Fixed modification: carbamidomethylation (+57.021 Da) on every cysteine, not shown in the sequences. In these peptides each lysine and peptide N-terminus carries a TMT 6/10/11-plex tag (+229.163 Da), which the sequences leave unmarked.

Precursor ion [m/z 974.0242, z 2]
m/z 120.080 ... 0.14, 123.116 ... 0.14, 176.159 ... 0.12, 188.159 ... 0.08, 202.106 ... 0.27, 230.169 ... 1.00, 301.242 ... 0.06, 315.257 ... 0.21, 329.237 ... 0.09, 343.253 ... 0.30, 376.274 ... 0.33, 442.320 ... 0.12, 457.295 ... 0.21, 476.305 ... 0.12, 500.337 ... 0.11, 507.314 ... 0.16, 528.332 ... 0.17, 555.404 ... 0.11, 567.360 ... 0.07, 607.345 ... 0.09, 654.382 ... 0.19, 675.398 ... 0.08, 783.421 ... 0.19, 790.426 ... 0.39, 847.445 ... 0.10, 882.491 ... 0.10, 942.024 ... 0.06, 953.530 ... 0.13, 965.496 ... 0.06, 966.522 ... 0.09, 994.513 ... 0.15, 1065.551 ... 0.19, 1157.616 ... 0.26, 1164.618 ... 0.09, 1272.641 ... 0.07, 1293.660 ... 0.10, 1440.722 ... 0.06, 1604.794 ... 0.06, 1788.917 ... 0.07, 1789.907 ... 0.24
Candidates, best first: {"INAFDGFAVEFMK": 0.99}
Modified residues: only the fixed ones | Chemical formula: C86[13C]8H141N17[15N]2O23S | Mass error: -2.0 ppm | Cleavages seen: 12 of 12 | Organism: Nematostella vectensis | Precursor neutral mass: 1946.034 Da | Order taken from the database: none
Interpreted peaks: 230.169 (tag ion) | 790.426 (b5) | 376.274 (y1) | 343.253 (b1) | 1157.616 (y8) | 457.295 (b2) | 315.257 (a1) | 654.382 (y3) | 1065.551 (b8) | 783.421 (y4) | 528.332 (b3) | 507.314 (y2) | 994.513 (b7) | 120.080 (Imm-F) | 953.530 (y6) | 500.337 (a3) | 847.445 (b6) | 882.491 (y5) | 1293.660 (b10) | 1164.618 (b9) | 966.522 (a7) | 675.398 (b4) | 1272.641 (y9) | 1604.794 (y12) | 1440.722 (b11)

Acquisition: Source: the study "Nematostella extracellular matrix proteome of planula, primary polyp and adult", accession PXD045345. Sample source (organism): Nematostella vectensis. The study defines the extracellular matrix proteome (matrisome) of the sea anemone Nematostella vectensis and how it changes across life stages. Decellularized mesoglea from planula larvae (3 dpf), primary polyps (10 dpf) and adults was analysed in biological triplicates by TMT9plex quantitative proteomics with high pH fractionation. Digested with trypsin. Spectrometer: Q Exactive.